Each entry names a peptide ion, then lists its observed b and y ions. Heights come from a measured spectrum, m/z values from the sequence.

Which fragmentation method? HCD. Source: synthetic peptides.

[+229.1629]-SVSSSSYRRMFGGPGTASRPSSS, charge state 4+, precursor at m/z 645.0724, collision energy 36
(106.050,26)(y1) (193.082,26)(y2) (317.202,10)(b1) (377.167,52)(y4) (413.893,35)(b9(3+)) (416.271,19)(b2) (457.573,6)(b10(3+)) (473.733,52)(y10(2+))
(503.303,23)(b3) (506.596,10)(b11(3+)) (525.603,10)(b12(3+)) (533.268,16)(y5) (542.285,10)(b8(2+)) (544.610,29)(b13(3+)) (590.335,35)(b4) (595.968,26)(b15(3+))
(605.297,19)(y17(3+)) (620.300,84)(y6) (634.308,52)(y18(3+)) (653.330,52)(b17(3+)) (682.341,26)(b18(3+)) (691.337,100)(y7) (692.329,39)(y20(3+)) (764.399,19)(b6)
(792.385,52)(y8) (849.406,77)(y9) (946.459,32)(y10) (1003.480,13)(y11) (1207.570,10)(y13)

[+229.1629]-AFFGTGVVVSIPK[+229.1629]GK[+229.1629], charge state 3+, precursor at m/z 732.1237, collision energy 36
(301.207,27)(b1) (376.276,8)(y1) (433.297,17)(y2) (444.308,100)(y4(2+)) (448.276,24)(b2) (500.850,16)(y5(2+)) (544.366,18)(y6(2+)) (593.900,15)(y7(2+))
(595.344,15)(b3) (643.434,12)(y8(2+)) (652.366,10)(b4) (692.968,2)(y9(2+)) (721.479,6)(y10(2+)) (753.413,11)(b5) (772.003,2)(y11(2+)) (790.555,6)(y3)
(800.514,9)(y12(2+)) (810.435,41)(b6) (874.048,5)(y13(2+)) (887.608,99)(y4) (909.503,46)(b7) (947.582,4)(y14(2+)) (1000.692,7)(y5) (1008.572,23)(b8)
(1087.724,15)(y6) (1107.640,8)(b9) (1186.792,6)(y7) (1194.672,7)(b10) (1285.861,4)(y8) (1307.756,2)(b11)

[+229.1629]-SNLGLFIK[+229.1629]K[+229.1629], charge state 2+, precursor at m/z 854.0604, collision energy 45
(317.202,54)(b1) (376.276,60)(y1) (431.245,89)(b2) (544.329,39)(b3) (601.351,100)(b4) (714.435,78)(b5) (733.534,40)(y2) (846.618,15)(y3)
(861.503,51)(b6) (974.587,14)(b7) (993.686,20)(y4) (1106.770,5)(y5) (1163.792,9)(y6) (1276.876,3)(y7) (1390.919,3)(y8)

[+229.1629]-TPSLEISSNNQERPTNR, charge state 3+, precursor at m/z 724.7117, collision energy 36
(175.119,28)(y1) (289.162,3)(y2) (322.185,21)(y5(2+)) (331.218,50)(b1) (386.707,1)(y6(2+)) (390.210,2)(y3) (450.736,2)(y7(2+)) (487.262,34)(y4)
(507.757,3)(y8(2+)) (515.303,11)(b3) (564.779,2)(y9(2+)) (608.295,3)(y10(2+)) (628.387,17)(b4) (643.363,4)(y5) (651.811,6)(y11(2+)) (708.353,21)(y12(2+))
(757.429,49)(b5) (772.406,2)(y6) (772.874,6)(y13(2+)) (829.416,9)(y14(2+)) (843.436,11)(b13(2+)) (870.513,14)(b6) (872.932,7)(y15(2+)) (900.465,2)(y7)
(921.459,100)(y16(2+)) (942.487,3)(b15(2+)) (957.545,7)(b7) (999.508,25)(b16(2+)) (1044.578,2)(b8) (1158.620,3)(b9) (1272.663,3)(b10) (1302.615,2)(y11)
(1400.722,1)(b11) (1529.765,3)(b12) (1685.866,2)(b13)

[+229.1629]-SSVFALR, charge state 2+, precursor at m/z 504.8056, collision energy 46
(175.119,100)(y1) (288.203,5)(y2) (317.202,10)(b1) (359.240,4)(y3) (404.234,45)(b2) (503.303,76)(b3) (506.309,9)(y4) (605.377,5)(y5)
(650.371,51)(b4) (692.409,8)(y6) (721.408,12)(b5)

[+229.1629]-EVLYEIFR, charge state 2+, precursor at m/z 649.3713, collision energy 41
(175.119,97)(y1) (322.187,16)(y2) (359.213,67)(b1) (435.271,36)(y3) (458.281,60)(b2) (564.314,9)(y4) (571.365,96)(b3) (727.377,16)(y5)
(734.429,65)(b4) (840.461,18)(y6) (863.471,100)(b5) (939.530,31)(y7) (976.555,13)(b6)